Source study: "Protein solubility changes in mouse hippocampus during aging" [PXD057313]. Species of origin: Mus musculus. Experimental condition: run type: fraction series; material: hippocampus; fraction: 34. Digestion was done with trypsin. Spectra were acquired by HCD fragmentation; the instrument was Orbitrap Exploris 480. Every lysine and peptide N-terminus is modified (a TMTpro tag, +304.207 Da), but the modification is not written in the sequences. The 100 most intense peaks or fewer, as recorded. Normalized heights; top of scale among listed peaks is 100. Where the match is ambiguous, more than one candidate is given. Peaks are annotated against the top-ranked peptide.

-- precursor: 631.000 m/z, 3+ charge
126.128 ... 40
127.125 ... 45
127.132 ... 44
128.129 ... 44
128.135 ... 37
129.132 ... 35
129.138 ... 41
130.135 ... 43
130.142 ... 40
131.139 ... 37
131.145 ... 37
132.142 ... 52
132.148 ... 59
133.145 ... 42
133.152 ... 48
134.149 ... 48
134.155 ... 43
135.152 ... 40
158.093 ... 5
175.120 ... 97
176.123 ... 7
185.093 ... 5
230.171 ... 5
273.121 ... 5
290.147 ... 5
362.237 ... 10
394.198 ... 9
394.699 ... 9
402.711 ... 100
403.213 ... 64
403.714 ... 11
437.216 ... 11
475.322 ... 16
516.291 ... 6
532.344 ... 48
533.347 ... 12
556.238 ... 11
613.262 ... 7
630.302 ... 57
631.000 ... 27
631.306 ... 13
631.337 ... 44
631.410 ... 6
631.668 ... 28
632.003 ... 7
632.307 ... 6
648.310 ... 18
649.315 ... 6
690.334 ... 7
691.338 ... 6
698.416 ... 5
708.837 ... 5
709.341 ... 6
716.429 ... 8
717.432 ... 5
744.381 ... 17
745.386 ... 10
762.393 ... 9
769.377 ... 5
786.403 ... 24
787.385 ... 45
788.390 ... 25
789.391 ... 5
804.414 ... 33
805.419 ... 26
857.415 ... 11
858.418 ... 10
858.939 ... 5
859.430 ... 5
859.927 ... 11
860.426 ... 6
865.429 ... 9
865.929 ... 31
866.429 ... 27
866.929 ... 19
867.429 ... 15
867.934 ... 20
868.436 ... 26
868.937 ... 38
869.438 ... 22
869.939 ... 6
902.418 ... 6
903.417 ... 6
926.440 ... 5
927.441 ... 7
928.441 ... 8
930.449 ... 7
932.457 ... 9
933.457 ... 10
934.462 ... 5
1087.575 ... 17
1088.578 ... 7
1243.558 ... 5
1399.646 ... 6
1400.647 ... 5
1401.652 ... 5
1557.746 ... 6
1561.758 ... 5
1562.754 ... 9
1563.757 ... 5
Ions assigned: reporter ion at 126.13, reporter ion at 127.13, reporter ion at 127.13, reporter ion at 128.13, reporter ion at 128.14, reporter ion at 129.13, reporter ion at 129.14, reporter ion at 130.14, reporter ion at 130.14, reporter ion at 131.14, reporter ion at 131.15, reporter ion at 132.14, reporter ion at 132.15, reporter ion at 133.15, reporter ion at 133.15, reporter ion at 134.15, reporter ion at 134.16, reporter ion at 135.15, y1-NH3+ at 158.09, y1+ at 175.12, y1+ iso1 at 176.12, PS internal at 185.09, y2-NH3+ at 273.12, y2+ at 290.15, b1+ at 362.24, y6-NH3++ at 394.20, y6-NH3++ iso1 at 394.70, y6++ at 402.71, y6++ iso1 at 403.21, y6++ iso2 at 403.71, y3+ at 437.22, b2+ at 475.32, b3+ at 532.34, b3+ iso1 at 533.35, PSQQD internal at 556.24, PNRFD internal at 630.30, parent+++ at 631.00, PNRFD internal iso1 at 631.31, parent+++ iso1 at 631.34, parent+++ iso2 at 631.67, parent+++ iso3 at 632.00, y5-NH3+ at 690.33, y5-NH3+ iso1 at 691.34, b5-H2O+ at 698.42, y12++ at 708.84, y12++ iso1 at 709.34, b5+ at 716.43, b5+ iso1 at 717.43, y6-H2O+ at 786.40, y6-NH3+ at 787.39, y6-NH3+ iso1 at 788.39, y6-NH3+ iso2 at 789.39, y6+ at 804.41, y6+ iso1 at 805.42, b13++ at 858.94, y7-NH3+ at 902.42, y7-NH3+ iso1 at 903.42, b8+ at 1087.58, b8+ iso1 at 1088.58, y12-NH3+ at 1399.65, y12-NH3+ iso1 at 1400.65, y12-NH3+ iso2 at 1401.65
Possible peptides: {"GLGPSQQDPNRFDR": 0.99}
Modifications: only the fixed ones; Molecular formula: C74[13C]7H128N24[15N]2O26; Matched intensity: 79%; Backbone bonds with an ion: 8 of 13; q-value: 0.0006; Precursor neutral mass: 1889.978 Da